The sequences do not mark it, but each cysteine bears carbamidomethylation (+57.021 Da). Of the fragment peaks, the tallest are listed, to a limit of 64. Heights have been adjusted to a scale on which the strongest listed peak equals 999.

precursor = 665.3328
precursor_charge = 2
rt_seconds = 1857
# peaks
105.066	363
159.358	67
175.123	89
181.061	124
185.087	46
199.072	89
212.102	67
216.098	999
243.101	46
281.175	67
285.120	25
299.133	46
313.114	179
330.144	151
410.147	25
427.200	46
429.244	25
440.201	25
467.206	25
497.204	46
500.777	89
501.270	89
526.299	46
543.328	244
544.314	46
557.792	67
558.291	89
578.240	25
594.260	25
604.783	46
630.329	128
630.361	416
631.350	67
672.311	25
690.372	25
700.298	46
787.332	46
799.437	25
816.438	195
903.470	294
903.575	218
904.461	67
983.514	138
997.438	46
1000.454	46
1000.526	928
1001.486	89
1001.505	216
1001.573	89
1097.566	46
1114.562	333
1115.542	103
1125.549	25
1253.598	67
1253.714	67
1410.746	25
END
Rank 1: SQNPSWSPSAIR
Estimated confidence: 99%
Modified residues: none
Chemical formula: C57H88N18O19
Calculated mass: 1328.6473 Da
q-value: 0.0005
Peaks accounted for: 175.123 = y1 | 199.072 = b2-NH3 | 212.102 = NP internal | 216.098 = b2 | 299.133 = NPS internal | 313.114 = b3-NH3 | 330.144 = b3 | 427.200 = b4 | 429.244 = y4-NH3 | 497.204 = b5-NH3 | 500.777 = y9++ | 501.270 = y9++ isotope | 526.299 = y5-NH3 | 543.328 = y5 | 557.792 = y10++ | 558.291 = y10++ isotope | 630.361 = y6 | 672.311 = a6 | 700.298 = b6 | 787.332 = b7 | 799.437 = y7-NH3 | 816.438 = y7 | 903.470 = y8 | 904.461 = y8 isotope | 983.514 = y9-NH3 | 1000.526 = y9 | 1097.566 = y10-NH3 | 1114.562 = y10

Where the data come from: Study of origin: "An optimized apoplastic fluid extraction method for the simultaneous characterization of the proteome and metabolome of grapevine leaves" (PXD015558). The analysed material came from Vitis vinifera. Experimental condition: material: leaf apoplastic fluid; extract: apoplastic proteins, methanol/ammonium acetate precipitated, in-gel trypsin digest. Proteins were digested with trypsin. The data come from TripleTOF 6600.